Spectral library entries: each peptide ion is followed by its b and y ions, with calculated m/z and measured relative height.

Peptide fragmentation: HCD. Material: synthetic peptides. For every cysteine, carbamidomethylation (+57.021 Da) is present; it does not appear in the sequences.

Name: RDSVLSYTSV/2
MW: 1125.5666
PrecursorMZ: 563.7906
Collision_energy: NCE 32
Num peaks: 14
118.086 28 y1
205.118 100 y2
272.135 3 b2
306.166 14 y3
329.680 7 b6^2
359.167 3 b3
458.236 20 b4
461.735 15 b8^2
469.229 2 y4
571.320 71 b5
658.352 100 b6
821.415 87 b7
922.463 63 b8
1009.495 17 b9

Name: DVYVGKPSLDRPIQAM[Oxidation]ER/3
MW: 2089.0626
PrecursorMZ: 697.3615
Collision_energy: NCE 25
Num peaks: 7
215.103 11 b2
378.166 56 b3
477.234 11 b4
714.867 89 y12^2
807.425 100 y14^2
856.959 33 y15^2
938.491 22 y16^2

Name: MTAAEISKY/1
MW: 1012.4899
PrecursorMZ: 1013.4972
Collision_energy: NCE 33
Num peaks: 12
233.095 18 b2
304.133 34 b3
310.176 30 y2
375.170 57 b4
397.208 46 y3
504.212 100 b5
510.292 19 y4
617.296 20 b6
639.335 10 y5
704.328 8 b7
710.372 7 y6
781.409 11 y7

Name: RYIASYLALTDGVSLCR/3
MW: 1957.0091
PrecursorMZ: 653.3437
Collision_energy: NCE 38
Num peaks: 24
175.119 37 y1
217.132 3 b3^2
335.150 10 y2
377.698 3 b6^2
433.256 2 b3
434.240 5 b7^2
448.234 12 y3
454.219 2 y8^2
469.758 2 b8^2
504.293 6 b4
535.266 57 y4
591.325 31 b5
634.334 11 y5
691.356 88 y6
754.388 100 b6
806.383 42 y7
867.472 51 b7
907.430 46 y8
938.509 70 b8
1020.514 13 y9
1051.594 7 b9
1091.551 7 y10
1267.668 2 b11
1324.690 4 b12

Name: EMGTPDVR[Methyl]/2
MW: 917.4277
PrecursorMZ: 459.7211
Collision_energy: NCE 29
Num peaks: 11
189.135 8 y1
250.645 29 y4^2
261.090 5 b2
288.203 100 y2
301.169 2 y5^2
318.112 2 b3
403.230 7 y3
500.283 94 y4
601.330 5 y5
658.352 54 y6
789.392 2 y7